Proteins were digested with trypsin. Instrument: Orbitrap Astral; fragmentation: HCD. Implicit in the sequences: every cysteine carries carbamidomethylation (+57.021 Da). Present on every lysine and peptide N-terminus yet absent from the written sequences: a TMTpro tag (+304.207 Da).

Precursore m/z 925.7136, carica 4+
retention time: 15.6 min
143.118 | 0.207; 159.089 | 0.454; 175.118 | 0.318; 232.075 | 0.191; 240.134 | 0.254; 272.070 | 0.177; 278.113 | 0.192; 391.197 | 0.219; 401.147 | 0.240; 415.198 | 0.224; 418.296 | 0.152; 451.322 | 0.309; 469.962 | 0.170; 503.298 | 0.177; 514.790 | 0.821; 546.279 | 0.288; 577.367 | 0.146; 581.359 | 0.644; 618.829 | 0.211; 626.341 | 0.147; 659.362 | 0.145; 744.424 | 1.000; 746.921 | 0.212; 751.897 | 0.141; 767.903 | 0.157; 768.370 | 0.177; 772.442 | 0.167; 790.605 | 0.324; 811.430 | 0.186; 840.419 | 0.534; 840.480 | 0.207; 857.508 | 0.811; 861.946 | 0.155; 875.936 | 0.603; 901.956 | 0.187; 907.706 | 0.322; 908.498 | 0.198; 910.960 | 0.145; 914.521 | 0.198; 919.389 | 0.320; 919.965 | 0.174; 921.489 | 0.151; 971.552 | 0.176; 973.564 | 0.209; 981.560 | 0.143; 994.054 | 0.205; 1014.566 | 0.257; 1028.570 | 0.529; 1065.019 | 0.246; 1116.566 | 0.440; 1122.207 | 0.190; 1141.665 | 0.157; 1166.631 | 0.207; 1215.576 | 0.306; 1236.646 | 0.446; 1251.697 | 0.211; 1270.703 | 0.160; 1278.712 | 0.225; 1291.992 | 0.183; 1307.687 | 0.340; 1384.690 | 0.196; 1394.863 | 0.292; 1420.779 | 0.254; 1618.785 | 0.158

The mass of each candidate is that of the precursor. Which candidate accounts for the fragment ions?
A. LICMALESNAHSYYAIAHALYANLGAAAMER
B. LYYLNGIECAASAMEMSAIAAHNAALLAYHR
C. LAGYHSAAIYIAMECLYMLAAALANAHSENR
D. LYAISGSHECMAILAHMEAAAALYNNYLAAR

Option: B; peptide: LYYLNGIECAASAMEMSAIAAHNAALLAYHR. Matched b and y ions by option: 3 for A, 20 for B, 3 for C and 3 for D.

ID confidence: very strong, 99%
Assigned peaks: 744.424 is b(3) | 514.790 is y(9)^2+ | 857.508 is b(4) | 581.359 is b(2) | 1028.570 is b(6) | 1236.646 is y(11) | 1307.687 is y(12) | 175.118 is y(1) | 1215.576 is y(23)^2+ | 546.279 is y(4) | 1420.779 is y(13) | 391.197 is int(YLN) | 618.829 is y(11)^2+ | 914.521 is y(8) | 232.075 is int(CA) | 971.552 is b(5) | 919.965 is y(17)^2+ | 772.442 is y(6) | 1270.703 is b(8) | 1141.665 is b(7) | 418.296 is b(1) | 910.960 is y(17)-H2O^2+ | 659.362 is y(5)